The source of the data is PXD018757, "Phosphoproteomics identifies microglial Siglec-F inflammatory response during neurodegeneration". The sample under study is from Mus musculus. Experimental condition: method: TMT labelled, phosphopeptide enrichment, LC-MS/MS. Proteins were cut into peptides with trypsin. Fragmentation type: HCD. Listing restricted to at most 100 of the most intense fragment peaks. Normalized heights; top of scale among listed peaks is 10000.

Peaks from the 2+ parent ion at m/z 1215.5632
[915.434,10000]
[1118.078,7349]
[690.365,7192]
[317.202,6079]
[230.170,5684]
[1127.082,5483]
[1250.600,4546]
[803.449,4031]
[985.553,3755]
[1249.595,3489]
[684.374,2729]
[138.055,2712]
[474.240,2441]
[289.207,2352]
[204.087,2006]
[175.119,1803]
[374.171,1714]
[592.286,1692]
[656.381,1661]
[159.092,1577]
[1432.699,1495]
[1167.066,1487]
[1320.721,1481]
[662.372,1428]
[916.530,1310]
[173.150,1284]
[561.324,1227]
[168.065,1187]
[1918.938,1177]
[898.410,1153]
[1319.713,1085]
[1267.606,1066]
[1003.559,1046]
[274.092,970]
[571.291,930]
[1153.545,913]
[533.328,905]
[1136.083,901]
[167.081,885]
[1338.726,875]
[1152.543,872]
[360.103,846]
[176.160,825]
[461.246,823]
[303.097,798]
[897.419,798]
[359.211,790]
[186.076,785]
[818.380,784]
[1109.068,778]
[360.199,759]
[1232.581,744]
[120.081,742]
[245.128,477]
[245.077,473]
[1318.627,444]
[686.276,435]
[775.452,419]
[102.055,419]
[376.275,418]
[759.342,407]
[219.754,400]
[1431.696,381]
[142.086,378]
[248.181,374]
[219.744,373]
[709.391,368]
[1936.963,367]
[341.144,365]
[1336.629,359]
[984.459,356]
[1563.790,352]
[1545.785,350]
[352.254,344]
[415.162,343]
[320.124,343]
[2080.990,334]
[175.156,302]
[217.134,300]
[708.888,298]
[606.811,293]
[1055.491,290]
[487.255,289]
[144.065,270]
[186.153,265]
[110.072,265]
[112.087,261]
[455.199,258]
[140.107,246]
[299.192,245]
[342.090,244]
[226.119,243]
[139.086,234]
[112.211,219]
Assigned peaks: y(1) +R (175.119) | y(3) +GQ (360.199) | y(4) +T (461.246) | y(5) +M (592.286) | y(7) +PE (818.380) | y(8) +P (915.434) | b(1) +[+229.1629]-S (317.202) | b(3) +PF (561.324) | b(4) +E (690.365) | b(5) +I (803.449) | b(6) +I (916.530) | y(8)-H2O (897.419) | y(8)-NH3 (898.410) | y(9)-H3PO4 (984.459) | y(10)-H3PO4 (1055.491) | y(11)-H3PO4 (1152.543) | y(12)-H3PO4 (1249.595) | b(7)-H3PO4 (985.553) | a(1) (289.207) | a(3) (533.328) | a(4) (662.372) | a(5) (775.452) | internal PF-CO (217.134) | internal PF (245.128) | internal PFE (374.171) | internal PPEM (455.199) | internal PFEI (487.255) | imm. E (102.055) | imm. R-NH3 (112.087) | imm. F (120.081) | cleaved tag (230.170) | y(11)-H3PO4 M+1 (1153.545) | y(12)-H3PO4 M+1 (1250.600)
Best candidate: [+229.1629]-SPFEIIS[+79.9663]PPAS[+79.9663]PPEMTGQR
Probability correct: 0.99
Mods: a TMT 6/10/11-plex tag on the N-terminus, phosphorylation on S7 and phosphorylation on S11 | Formula: C98[13C]4H163N24[15N]O37P2S | Theoretical neutral mass: 2429.0942 Da | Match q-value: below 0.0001